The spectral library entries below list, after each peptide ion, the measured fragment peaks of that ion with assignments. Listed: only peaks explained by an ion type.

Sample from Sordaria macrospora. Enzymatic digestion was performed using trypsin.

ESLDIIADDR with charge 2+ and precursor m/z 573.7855
84.045	0.026 imm(E-H2O)
86.097	0.640 imm(L/I)
102.055	0.048 a1
158.092	0.010 y1-NH3
173.128	0.053 SL-CO internal
175.119	0.200 y1
183.112	0.027 SL-H2O internal
189.086	0.087 a2
199.071	0.173 b2-H2O
199.181	0.039 II-CO internal
201.123	0.110 SL internal
217.082	0.129 b2
227.175	0.012 II internal
229.117	0.133 LD internal
273.119	0.021 y2-NH3
290.145	0.556 y2
312.155	0.182 b3-H2O
316.150	0.061 SLD internal
330.167	0.015 b3
342.203	0.037 LDI internal
388.142	0.013 y3-NH3
405.170	0.096 y3
427.182	0.451 b4-H2O
445.191	0.106 b4
459.184	0.023 y4-NH3
476.209	0.518 y4
530.280	0.035 a5
540.268	0.085 b5-H2O
558.280	0.027 b5
589.294	1.000 y5
702.377	0.389 y6
817.405	0.603 y7
930.488	0.133 y8
Assignment confidence: 0.99

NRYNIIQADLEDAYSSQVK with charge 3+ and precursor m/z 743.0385
187.072	0.023 AD internal
200.103	0.041 QA internal
201.125	0.097 DL-CO internal
215.140	0.013 LE-CO internal
216.098	0.018 SQ internal
229.120	0.015 DL internal
242.151	0.081 IQ internal
243.134	0.048 LE internal
245.077	0.018 ED internal
246.181	0.066 y2
251.102	0.016 YS internal
271.149	0.062 b2
303.130	0.026 SSQ internal
315.130	0.133 QAD internal
315.167	0.019 SQV internal
356.227	0.014 y3-H2O
357.214	0.052 y3-NH3
358.162	0.082 DLE internal
374.244	0.017 y3
428.215	0.058 IQAD internal
434.218	0.016 b3
461.271	0.169 y4
548.301	0.230 y5
633.348	0.302 a5
644.319	0.023 b5-NH3
661.342	1.000 b5
711.368	0.417 y6
746.429	0.166 a6
774.425	0.722 b6
782.410	0.321 y7
897.430	0.643 y8
902.485	0.341 b7
945.523	0.055 a8
973.515	0.106 b8
1008.447	0.042 y9-H2O
1009.464	0.037 y9-NH3
1026.467	0.532 y9
1071.510	0.031 b9-NH3
1088.549	0.853 b9
1139.553	0.161 y10
1201.631	0.060 b10
1254.575	0.200 y11
1325.620	0.096 y12
Assignment confidence: 0.99

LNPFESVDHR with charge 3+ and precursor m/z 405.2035
86.097	0.693 imm(L/I)
87.056	0.029 imm(N)
110.071	0.040 imm(H)
120.081	0.157 imm(F)
175.119	0.188 y1
200.140	0.090 a2
211.107	0.242 b2-NH3
217.134	0.453 PF-CO internal
228.134	0.207 b2
245.128	0.221 PF internal
249.124	0.074 FE-CO internal
277.116	0.060 FE internal
294.169	0.056 y2-H2O
295.151	0.024 y2-NH3
307.156	0.037 y5++
312.178	1.000 y2
329.494	0.077 y8+++
356.158	0.073 PFE-H2O internal
364.150	0.018 FES internal
371.677	0.017 y6++
374.171	0.102 PFE internal
427.204	0.127 y3
445.212	0.076 y7++
461.204	0.051 PFES internal
493.738	0.112 y8++
526.275	0.061 y4
595.299	0.030 y5-H2O
613.306	0.342 y5
675.294	0.046 PFESVD internal
724.338	0.182 y6-H2O
725.323	0.026 y6-NH3
742.348	0.477 y6
871.404	0.017 y7-H2O
889.416	0.402 y7
968.457	0.035 y8-H2O
Assignment confidence: 0.99

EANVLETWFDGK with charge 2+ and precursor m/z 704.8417
102.055	0.086 a1
120.081	0.059 imm(F)
129.102	0.117 y1-H2O
147.113	0.042 y1
159.091	0.096 imm(W)
173.092	0.164 a2
183.076	0.256 b2-H2O
186.086	0.070 AN internal
186.123	0.263 y2-H2O
201.087	0.139 b2
204.134	0.258 y2
213.159	0.018 VL internal
214.118	0.099 NV internal
243.134	0.050 LE internal
285.155	0.050 ANV internal
297.119	0.731 b3-H2O
301.150	0.022 y3-H2O
315.129	0.490 b3
319.161	0.245 y3
327.204	0.020 NVL internal
344.181	0.050 LET internal
386.203	0.158 a4
396.187	0.262 b4-H2O
397.173	0.031 b4-NH3
399.168	0.068 ETW-H2O internal
414.199	0.154 b4
417.178	0.036 ETW internal
448.218	0.047 y4-H2O
449.182	0.032 WFD internal
466.228	0.364 y4
509.272	0.031 b5-H2O
510.254	0.022 b5-NH3
550.227	0.040 TWFD internal
634.293	0.023 y5-H2O
652.308	0.279 y5
735.347	0.030 y6-H2O
753.356	0.439 y6
864.385	0.196 y7-H2O
882.398	0.700 y7
977.480	0.087 y8-H2O
995.484	1.000 y8
1094.550	0.141 y9
1208.598	0.092 y10
Assignment confidence: 0.99